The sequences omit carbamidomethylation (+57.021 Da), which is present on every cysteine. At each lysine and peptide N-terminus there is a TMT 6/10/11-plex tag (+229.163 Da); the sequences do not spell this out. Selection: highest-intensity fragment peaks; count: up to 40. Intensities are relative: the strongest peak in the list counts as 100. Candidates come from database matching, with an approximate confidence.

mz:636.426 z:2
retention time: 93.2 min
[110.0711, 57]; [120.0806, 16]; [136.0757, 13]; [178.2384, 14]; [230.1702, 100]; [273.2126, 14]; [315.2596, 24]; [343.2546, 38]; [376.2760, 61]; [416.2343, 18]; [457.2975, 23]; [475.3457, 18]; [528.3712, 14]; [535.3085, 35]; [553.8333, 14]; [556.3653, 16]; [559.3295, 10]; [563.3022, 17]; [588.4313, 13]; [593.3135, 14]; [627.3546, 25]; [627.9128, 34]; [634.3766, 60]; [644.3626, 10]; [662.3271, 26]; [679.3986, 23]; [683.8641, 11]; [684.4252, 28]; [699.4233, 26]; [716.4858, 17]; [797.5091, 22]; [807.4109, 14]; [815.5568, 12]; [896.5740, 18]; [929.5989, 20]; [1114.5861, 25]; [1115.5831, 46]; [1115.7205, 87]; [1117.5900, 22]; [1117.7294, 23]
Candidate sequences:
  LNVQLVK	99%
Modifications: only the fixed ones; Matched intensity: 42%; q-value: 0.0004; Neutral mass: 1270.837 Da
Ions assigned:
| m/z | ion |
|---|---|
| 230.1702 | tag ion |
| 315.2596 | a1 |
| 343.2546 | b1 |
| 376.2760 | y1 |
| 457.2975 | b2 |
| 475.3457 | y2 |
| 528.3712 | a3 |
| 556.3653 | b3 |
| 588.4313 | y3 |
| 627.9128 | precursor-NH3++ |
| 684.4252 | b4 |
| 716.4858 | y4 |
| 797.5091 | b5 |
| 815.5568 | y5 |
| 896.5740 | b6 |
| 929.5989 | y6 |

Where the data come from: Biological source: Felis catus. enzyme=trypsin. Instrument used: Orbitrap Fusion Lumos.